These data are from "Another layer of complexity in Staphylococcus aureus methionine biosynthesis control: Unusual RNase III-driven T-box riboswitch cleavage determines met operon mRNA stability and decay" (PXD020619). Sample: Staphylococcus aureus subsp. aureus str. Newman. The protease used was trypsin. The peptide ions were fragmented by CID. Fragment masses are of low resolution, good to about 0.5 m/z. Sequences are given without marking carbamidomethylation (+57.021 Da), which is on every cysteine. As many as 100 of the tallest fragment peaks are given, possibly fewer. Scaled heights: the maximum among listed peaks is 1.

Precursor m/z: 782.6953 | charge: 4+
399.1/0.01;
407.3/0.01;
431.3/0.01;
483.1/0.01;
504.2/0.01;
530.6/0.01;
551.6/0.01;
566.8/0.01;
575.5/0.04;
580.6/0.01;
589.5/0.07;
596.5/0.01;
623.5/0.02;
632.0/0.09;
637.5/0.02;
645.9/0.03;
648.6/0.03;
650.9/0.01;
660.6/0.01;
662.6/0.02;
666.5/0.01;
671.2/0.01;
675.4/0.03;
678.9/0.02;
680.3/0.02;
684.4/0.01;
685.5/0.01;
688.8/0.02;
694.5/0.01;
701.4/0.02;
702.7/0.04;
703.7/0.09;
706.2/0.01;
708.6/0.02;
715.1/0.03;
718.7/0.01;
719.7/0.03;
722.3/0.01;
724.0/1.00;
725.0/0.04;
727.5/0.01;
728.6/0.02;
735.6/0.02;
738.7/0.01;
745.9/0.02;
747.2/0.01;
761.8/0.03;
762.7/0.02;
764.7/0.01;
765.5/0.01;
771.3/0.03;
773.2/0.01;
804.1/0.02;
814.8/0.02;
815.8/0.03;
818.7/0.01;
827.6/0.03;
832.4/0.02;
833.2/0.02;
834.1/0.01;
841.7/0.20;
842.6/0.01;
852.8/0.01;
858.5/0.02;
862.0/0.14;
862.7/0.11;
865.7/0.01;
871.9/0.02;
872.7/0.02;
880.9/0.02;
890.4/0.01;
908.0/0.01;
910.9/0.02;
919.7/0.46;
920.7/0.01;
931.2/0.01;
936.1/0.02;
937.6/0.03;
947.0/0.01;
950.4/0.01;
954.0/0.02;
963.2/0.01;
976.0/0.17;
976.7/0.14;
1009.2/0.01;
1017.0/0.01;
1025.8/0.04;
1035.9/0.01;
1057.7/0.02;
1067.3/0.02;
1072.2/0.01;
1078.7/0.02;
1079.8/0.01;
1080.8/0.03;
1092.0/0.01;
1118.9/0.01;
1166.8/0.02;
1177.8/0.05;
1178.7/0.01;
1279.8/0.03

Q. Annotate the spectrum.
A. y6 = 702.7, y8 = 937.6, y11 2+ = 632.0, y13 2+ = 724.0, y15 2+ = 862.0, y17 2+ = 976.0, y18 2+ = 1025.8, b6 = 648.6, b11 = 1177.8, b11 2+ = 589.5, b13 2+ = 703.7, b15 2+ = 841.7, y16 2+ or y8-H2O = 919.7, b11 iso1 = 1178.7

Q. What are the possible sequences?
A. NK[Label:13C(6)15N(2)]GVQLMLDAVIDYLPSPLDVK[Label:13C(6)15N(2)]PIIGHR[Label:13C(6)15N(4)] 99%